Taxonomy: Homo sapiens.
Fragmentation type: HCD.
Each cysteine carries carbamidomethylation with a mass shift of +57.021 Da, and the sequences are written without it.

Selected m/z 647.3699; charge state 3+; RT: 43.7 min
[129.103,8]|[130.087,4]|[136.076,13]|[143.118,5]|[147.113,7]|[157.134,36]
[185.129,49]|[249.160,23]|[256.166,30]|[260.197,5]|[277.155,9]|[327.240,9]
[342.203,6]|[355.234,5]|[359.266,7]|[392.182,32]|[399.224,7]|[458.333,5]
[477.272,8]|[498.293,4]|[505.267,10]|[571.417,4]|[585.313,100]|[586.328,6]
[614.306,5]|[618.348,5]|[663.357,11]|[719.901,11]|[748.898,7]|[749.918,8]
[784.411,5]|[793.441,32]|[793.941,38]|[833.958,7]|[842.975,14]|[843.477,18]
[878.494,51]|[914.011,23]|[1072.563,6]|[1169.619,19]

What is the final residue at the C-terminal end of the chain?
Lysine, K.

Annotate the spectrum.
y1 +K (147.113); y2 +L (260.197); y3 +V (359.266); y4 +V (458.333); y5 +L (571.417); y13^2+ (749.918); y14^2+ +S (793.441); y15^2+ +V (842.975); y16^2+ +A (878.494); y17^2+ +A (914.011); b2 +IA (185.129); b3 +A (256.166); b4 +V (355.234); y1-18 (129.103); y1-17 (130.087); b8-17 (843.477); a2 (157.134); a4 (327.240); immonium Y (136.076); y14^2+ isotope (793.941)

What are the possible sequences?
IAAVSYVRDDAAHLVVLK, 99%

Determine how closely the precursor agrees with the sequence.
Calculated m/z: 647.3703; error: -0.6 ppm.